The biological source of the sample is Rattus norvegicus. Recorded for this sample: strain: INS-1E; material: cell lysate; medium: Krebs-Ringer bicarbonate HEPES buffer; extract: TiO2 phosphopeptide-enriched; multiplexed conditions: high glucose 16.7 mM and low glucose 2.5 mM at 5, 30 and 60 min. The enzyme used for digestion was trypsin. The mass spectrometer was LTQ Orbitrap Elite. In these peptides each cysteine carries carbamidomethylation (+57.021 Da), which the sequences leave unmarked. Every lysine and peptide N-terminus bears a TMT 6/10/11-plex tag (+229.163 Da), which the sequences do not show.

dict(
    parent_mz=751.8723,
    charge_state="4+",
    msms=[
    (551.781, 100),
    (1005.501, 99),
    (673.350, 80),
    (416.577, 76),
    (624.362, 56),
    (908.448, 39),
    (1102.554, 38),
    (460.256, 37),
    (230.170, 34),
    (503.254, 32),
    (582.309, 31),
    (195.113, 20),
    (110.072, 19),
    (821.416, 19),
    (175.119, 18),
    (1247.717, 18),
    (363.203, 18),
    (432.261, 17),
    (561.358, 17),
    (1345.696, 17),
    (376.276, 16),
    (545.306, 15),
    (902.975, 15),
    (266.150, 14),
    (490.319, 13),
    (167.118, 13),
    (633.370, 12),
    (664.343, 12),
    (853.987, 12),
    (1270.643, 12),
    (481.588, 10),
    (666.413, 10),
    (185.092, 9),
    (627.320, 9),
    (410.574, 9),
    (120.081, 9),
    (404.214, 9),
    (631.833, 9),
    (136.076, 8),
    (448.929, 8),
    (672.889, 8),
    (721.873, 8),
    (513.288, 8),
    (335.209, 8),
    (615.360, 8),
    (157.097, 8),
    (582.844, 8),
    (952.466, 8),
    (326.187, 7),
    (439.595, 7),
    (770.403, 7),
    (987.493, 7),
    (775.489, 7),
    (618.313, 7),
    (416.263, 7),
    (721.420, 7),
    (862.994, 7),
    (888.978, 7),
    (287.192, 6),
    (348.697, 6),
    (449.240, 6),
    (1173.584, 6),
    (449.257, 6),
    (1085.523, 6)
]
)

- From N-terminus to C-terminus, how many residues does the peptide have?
  Residue count: 22.

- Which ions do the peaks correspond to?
  175.119 y1 +R; 416.263 y3 +QL; 545.306 y4 +E; 821.416 y6 +FE; 908.448 y7 +S; 1005.501 y8 +P; 503.254 y8²⁺; 1102.554 y9 +P; 551.781 y9²⁺; 1173.584 y10 +A; 1270.643 y11 +P; 287.192 b1 +G; 513.288 b3 +PE; 631.833 b7²⁺; 987.493 y8-H2O; 1085.523 y9-NH3; 582.309 b4-H3PO4; 582.844 b7-H3PO4²⁺; 1345.696 b8-H3PO4; 673.350 b8-H3PO4²⁺; 721.873 b9-H3PO4²⁺; 770.403 b10-H3PO4²⁺; 902.975 b13-H3PO4²⁺; 157.097 int PS-CO; 167.118 int PP-CO; 185.092 int PS; 195.113 int PP; 266.150 int PPA; 363.203 int PPPA; 460.256 int PPPPA; 120.081 F immonium; 230.170 intact tag

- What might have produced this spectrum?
  GPES[Phospho]PQKT[Phospho]PPPPAPPSFEEQLR
P(correct): 99%